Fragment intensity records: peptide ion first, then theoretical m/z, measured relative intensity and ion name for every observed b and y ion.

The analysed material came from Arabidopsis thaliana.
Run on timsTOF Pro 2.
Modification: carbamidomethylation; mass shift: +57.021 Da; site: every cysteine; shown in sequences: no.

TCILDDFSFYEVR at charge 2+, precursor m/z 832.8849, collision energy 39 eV
262.086 83 b2 / 375.170 100 b3 / 403.230 70 y3 / 566.293 41 y4 / 713.362 47 y5 / 947.462 100 y7 / 1062.489 67 y8 / 1177.516 46 y9 /
1290.600 93 y10 / 1403.684 17 y11

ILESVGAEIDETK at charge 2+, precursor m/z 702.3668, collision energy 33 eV
356.218 33 b3 / 377.203 24 y3 / 443.250 85 b4 / 492.230 72 y4 / 605.314 38 y5 / 670.377 100 b7 / 734.357 84 y6 / 799.420 65 b8 /
862.415 74 y8 / 961.484 23 y9 / 1048.516 59 y10 / 1177.558 60 y11 / 1290.642 13 y12

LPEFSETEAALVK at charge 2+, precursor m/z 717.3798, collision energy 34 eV
430.302 83 y4 / 487.255 67 b4 / 574.287 100 b5 / 731.430 83 y7 / 860.472 50 y8 / 947.504 12 y9 / 1075.494 71 b10 / 1094.573 29 y10 /
1223.615 95 y11

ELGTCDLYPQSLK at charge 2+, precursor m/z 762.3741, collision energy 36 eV
401.203 99 b4 / 572.340 100 y5 / 735.404 83 y6 / 848.488 53 y7 / 952.408 68 b8 / 963.515 45 y8 / 1123.545 33 y9 / 1177.519 79 b10 /
1281.614 53 y11

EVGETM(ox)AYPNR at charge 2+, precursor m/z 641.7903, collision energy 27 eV
386.215 98 y3 / 415.182 96 b4 / 516.230 73 b5 / 549.278 100 y4 / 620.315 95 y5 / 767.350 96 y6 / 868.398 64 y7 / 897.366 85 b8 /
997.441 10 y8 / 1054.462 64 y9

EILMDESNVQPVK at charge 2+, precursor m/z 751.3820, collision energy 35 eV
684.404 39 y6 / 771.436 36 y7 / 818.360 100 b7 / 900.479 65 y8 / 1015.505 82 y9 / 1146.546 55 y10 / 1259.630 42 y11

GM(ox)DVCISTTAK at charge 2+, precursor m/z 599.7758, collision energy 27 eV
320.091 100 b3 / 419.159 41 b4 / 507.277 94 y5 / 620.361 69 y6 / 780.392 91 y7 / 879.460 98 y8 / 880.354 29 b8 / 994.487 52 y9

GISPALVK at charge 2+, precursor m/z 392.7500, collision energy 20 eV
246.181 22 y2 / 359.265 6 y3 / 426.235 43 b5 / 430.302 37 y4 / 527.355 41 y5 / 614.387 100 y6

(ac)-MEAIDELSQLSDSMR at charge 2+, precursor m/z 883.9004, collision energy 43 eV
374.138 100 b3 / 393.191 29 y3 / 487.222 37 b4 / 595.250 33 y5 / 602.249 65 b5 / 708.334 44 y6 / 731.292 35 b6 / 836.393 34 y7 /
923.425 36 y8